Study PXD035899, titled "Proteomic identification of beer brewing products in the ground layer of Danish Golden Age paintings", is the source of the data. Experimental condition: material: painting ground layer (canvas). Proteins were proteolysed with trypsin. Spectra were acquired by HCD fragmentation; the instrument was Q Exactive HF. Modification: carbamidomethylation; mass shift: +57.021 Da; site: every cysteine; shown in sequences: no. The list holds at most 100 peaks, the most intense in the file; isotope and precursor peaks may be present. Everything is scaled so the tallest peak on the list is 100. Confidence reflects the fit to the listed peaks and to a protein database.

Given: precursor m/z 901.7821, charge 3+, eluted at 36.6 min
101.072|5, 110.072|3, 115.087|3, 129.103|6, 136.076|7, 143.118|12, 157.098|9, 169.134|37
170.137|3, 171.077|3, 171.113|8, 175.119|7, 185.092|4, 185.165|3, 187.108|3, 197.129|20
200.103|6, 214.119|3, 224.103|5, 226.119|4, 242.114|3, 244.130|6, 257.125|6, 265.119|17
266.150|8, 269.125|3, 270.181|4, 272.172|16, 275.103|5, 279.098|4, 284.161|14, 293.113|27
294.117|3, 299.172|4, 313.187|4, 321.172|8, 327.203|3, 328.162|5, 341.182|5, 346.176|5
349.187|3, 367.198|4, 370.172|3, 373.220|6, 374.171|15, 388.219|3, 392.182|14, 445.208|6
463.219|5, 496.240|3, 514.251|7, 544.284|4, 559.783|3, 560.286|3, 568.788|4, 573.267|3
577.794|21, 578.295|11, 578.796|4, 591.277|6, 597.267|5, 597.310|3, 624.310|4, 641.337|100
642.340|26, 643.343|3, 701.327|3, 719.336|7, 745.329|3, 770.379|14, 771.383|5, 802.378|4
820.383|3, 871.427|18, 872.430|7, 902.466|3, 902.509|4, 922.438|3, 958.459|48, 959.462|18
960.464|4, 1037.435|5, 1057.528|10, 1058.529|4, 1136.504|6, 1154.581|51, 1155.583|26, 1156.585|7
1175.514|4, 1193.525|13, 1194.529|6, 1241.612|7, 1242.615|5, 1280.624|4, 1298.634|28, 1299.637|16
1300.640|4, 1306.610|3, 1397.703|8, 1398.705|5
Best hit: EYVAQQTCGVGIVGSPVSTEPGNTPR
Assignment confidence: confident
Calculated monoisotopic mass: 2702.2970 Da
Precursor mass error: +10.2 ppm
Matched intensity: 93%
Stretches of unproven order: E1-Y2, C8-G9, G22-N23
Explained peaks: 101.072 imm(Q); 129.103 internal GV-CO; 136.076 imm(Y); 143.118 internal VA-CO; 157.098 internal GV; 169.134 internal PV-CO; 170.137 internal PV-CO isotope; 171.113 internal VA; 175.119 y1+; 185.092 internal SP; 187.108 internal VS; 197.129 internal PV; 200.103 internal AQ; 214.119 internal GVG; 224.103 internal GSP-H2O; 226.119 internal VGS-H2O; 242.114 internal GSP; 244.130 internal VGS; 257.125 internal QQ; 265.119 a2+; 266.150 internal SPV-H2O; 269.125 internal PGN; 270.181 internal VGI; 272.172 y2+; 275.103 b2-H2O+; 284.161 internal SPV; 293.113 b2+; 294.117 b2+ isotope; 299.172 internal VAQ; 321.172 y6++; 327.203 internal GVGI; 328.162 internal AQQ; 341.182 internal VGSP; 370.172 internal PGNT; 373.220 y3+; 374.171 b3-H2O+; 392.182 b3+; 445.208 b4-H2O+; 463.219 b4+; 514.251 internal PVSTE; 544.284 y5+; 568.788 y11-H2O++; 573.267 b5-H2O+; 577.794 y11++; 578.295 y11++ isotope; 578.796 y11++ 2nd isotope; 591.277 b5+; 624.310 y6-NH3+; 641.337 y6+; 642.340 y6+ isotope; 643.343 y6+ 2nd isotope; 701.327 b6-H2O+; 719.336 b6+; 770.379 y7+; 771.383 y23+++; 802.378 b7-H2O+; 820.383 b7+; 871.427 y8+; 872.430 y8+ isotope; 958.459 y9+; 959.462 y9+ isotope; 960.464 y9+ 2nd isotope; 1037.435 b9+; 1057.528 y10+; 1058.529 y10+ isotope; 1136.504 b10+; 1154.581 y11+; 1155.583 y11+ isotope; 1156.585 y11+ 2nd isotope; 1175.514 b11-H2O+; 1193.525 b11+; 1194.529 b11+ isotope; 1241.612 y12+; 1242.615 y12+ isotope; 1280.624 y13-H2O+; 1298.634 y13+; 1299.637 y13+ isotope; 1300.640 y13+ 2nd isotope; 1306.610 b12+; 1397.703 y14+; 1398.705 y14+ isotope